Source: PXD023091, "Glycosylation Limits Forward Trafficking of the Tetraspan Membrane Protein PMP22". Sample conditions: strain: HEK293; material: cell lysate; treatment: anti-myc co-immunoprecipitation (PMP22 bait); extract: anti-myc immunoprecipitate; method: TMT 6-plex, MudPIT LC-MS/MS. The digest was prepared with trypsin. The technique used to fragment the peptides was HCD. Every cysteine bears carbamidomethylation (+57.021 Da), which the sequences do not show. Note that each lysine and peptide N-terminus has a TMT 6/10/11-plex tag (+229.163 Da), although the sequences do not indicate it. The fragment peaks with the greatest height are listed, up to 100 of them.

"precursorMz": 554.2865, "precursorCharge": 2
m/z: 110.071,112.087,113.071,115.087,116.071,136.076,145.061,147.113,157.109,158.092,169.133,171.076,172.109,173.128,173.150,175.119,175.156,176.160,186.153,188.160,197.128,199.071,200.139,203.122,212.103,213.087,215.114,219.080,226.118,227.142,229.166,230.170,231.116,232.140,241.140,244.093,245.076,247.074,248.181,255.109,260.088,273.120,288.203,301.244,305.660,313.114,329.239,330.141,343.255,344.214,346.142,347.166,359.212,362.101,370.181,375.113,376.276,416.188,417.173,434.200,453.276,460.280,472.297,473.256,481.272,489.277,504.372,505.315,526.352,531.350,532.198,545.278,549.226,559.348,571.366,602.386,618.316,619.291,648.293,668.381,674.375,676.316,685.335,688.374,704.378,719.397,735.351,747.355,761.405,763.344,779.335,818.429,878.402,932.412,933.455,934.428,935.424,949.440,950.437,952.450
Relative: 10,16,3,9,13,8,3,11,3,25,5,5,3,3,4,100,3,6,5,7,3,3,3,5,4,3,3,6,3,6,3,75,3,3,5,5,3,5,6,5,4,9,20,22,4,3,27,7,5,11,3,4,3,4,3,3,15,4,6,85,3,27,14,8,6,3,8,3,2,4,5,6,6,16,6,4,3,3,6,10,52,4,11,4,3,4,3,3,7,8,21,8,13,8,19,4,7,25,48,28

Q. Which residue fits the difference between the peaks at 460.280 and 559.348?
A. The match is valine (V): gap 99.068, residue mass 99.068.

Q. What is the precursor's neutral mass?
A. It is 1106.558 Da, since (m/z − 1.00728) × 2 gives that value.

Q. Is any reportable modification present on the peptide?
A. No, nothing to report.

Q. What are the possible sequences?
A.
- VMVDSGDR	0.99

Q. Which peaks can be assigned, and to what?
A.
175.119 y1
434.200 y4
230.170 cleaved tag
674.375 b4
460.280 b2
329.239 b1
158.092 y1-17
301.244 a1
779.335 y7
933.455 b7
559.348 b3
112.087 Imm-R-17
273.120 y2-17
818.429 b6
330.141 y3-17
761.405 b5
545.278 p-18^2
549.226 y5
417.173 y4-17
648.293 y6
203.122 int(MV-28)
532.198 y5-17
260.088 int(DSG)
347.166 y3
416.188 y4-18
531.350 a3
231.116 int(MV)
346.142 int(MVD)
157.109 y1-18
375.113 int(DSGD)
145.061 int(SG)

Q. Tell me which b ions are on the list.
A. b1, b2, b3, b4, b5, b6 and b7.